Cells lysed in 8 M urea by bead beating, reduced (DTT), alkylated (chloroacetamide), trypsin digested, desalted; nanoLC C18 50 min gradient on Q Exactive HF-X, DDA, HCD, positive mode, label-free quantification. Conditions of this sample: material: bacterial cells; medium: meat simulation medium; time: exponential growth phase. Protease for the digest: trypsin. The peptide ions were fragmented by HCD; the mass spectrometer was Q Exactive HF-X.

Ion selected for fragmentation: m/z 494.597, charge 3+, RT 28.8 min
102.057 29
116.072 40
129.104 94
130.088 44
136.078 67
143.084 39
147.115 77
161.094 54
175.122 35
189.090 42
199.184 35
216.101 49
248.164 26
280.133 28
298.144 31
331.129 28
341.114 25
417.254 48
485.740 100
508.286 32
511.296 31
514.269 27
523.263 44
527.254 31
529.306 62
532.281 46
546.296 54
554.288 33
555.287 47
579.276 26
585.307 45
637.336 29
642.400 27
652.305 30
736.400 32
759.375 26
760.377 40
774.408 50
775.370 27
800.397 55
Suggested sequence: KLEGTISTETM[+15.9949]QK
Match confidence: 0.90
Lower-ranked matches: none close
Molecular formula: C61H108N16O24S
Calculated mass: 1480.7443 Da
Cleavages seen: 4 of 12
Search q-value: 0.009
Protein match: Osmoprotectant ABC transporter substrate-binding protein (RAK27_17100, A0AAW9JYI0)
Neutral mass: 1480.769 Da
Peaks accounted for: 147.12 = y1 | 523.26 = y4 | 652.31 = y5 | 529.31 = b5 | 130.09 = y1-17 | 511.30 = b5-18